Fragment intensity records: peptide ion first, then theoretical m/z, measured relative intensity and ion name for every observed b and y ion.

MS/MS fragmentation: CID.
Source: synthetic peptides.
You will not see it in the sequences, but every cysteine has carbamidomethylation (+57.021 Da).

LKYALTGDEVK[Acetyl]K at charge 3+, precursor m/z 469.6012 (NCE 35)
(147.11, 14) = y1, (208.65, 2) = y3²⁺
(242.19, 20) = b2, (273.17, 3) = y4²⁺
(295.19, 9) = b5²⁺, (317.22, 23) = y2
(330.68, 14) = y5²⁺, (345.71, 30) = b6²⁺
(359.19, 50) = y6²⁺, (374.22, 13) = b7²⁺
(405.25, 7) = b3, (409.72, 100) = y7²⁺
(416.29, 58) = y3, (431.74, 35) = b8²⁺
(476.29, 13) = b4, (496.26, 15) = b9²⁺
(501.78, 4) = y9²⁺, (545.33, 39) = y4
(545.79, 11) = b10²⁺, (583.31, 35) = y10²⁺
(589.37, 48) = b5, (630.85, 33) = b11²⁺
(647.36, 18) = y11²⁺, (660.36, 33) = y5
(690.42, 30) = b6, (717.38, 69) = y6
(747.44, 7) = b7, (818.43, 14) = y7
(862.47, 3) = b8, (931.51, 1) = y8
(991.51, 1) = b9

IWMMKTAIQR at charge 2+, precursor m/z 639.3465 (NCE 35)
(300.17, 62) = b2, (303.18, 8) = y2
(358.72, 6) = y6²⁺, (416.26, 12) = y3
(424.24, 5) = y7²⁺, (431.21, 36) = b3
(487.30, 29) = y4, (488.26, 8) = b8²⁺
(489.76, 76) = y8²⁺, (552.29, 5) = b9²⁺
(562.25, 11) = b4, (582.80, 95) = y9²⁺
(588.35, 100) = y5, (690.35, 6) = b5
(716.44, 68) = y6, (791.39, 11) = b6
(847.48, 82) = y7, (862.43, 11) = b7
(975.52, 6) = b8, (978.52, 100) = y8
(1103.57, 8) = b9

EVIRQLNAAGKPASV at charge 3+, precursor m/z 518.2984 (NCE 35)
(205.12, 2) = y2, (229.12, 3) = b2
(276.16, 2) = y3, (313.68, 1) = b5²⁺
(315.18, 8) = y7²⁺, (342.20, 2) = b3
(350.70, 8) = y8²⁺, (370.23, 3) = b6²⁺
(373.21, 9) = y4, (407.72, 14) = y9²⁺
(427.25, 18) = b7²⁺, (462.77, 34) = b8²⁺
(464.27, 8) = y10²⁺, (498.30, 41) = b4
(501.30, 18) = y5, (526.80, 1) = b10²⁺
(558.32, 100) = y6, (590.84, 2) = b11²⁺
(606.35, 10) = y12²⁺, (626.36, 2) = b5
(629.36, 58) = y7, (662.89, 23) = y13²⁺
(674.89, 4) = b13²⁺, (700.40, 31) = y8
(712.42, 2) = y14²⁺, (718.40, 13) = b14²⁺
(739.45, 5) = b6, (814.44, 13) = y9
(853.49, 1) = b7